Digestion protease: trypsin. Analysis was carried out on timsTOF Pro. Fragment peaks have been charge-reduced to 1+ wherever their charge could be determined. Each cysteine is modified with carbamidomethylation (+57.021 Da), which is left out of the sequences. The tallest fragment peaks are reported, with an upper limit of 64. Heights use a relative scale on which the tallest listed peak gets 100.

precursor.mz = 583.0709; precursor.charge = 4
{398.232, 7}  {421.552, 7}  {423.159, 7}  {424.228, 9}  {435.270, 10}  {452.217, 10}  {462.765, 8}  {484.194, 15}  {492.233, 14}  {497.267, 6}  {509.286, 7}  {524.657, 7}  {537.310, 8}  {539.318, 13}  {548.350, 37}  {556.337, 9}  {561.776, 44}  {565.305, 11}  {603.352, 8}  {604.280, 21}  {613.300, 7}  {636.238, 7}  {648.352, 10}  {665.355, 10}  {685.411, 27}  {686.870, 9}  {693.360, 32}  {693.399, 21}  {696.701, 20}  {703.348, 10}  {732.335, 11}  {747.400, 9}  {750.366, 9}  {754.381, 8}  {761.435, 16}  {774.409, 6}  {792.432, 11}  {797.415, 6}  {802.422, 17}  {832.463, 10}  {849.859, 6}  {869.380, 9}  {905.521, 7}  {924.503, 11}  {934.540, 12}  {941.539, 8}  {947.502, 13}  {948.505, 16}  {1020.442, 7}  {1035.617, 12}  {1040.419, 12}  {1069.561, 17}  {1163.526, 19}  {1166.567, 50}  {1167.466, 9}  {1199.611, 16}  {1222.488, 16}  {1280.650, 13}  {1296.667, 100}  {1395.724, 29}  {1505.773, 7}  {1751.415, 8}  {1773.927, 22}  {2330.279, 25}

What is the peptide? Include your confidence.
KLVSQHLQVPEEQQHLLFR
How sure: 99%

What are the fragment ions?
435.27 -> y3, 539.32 -> b5-NH3, 548.35 -> y4, 556.34 -> b5, 685.41 -> y5, 693.40 -> b6, 696.70 -> y17 3+, 924.50 -> y7-NH3, 934.54 -> b8, 941.54 -> y7, 1069.56 -> b18-NH3 2+, 1199.61 -> y9, 1296.67 -> y10, 1395.72 -> y11, 1505.77 -> y12-H2O, 1773.93 -> y14

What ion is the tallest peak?
m/z 1296.667, ion y10, the last 10 residues (PEEQQHLLFR), charge 1+.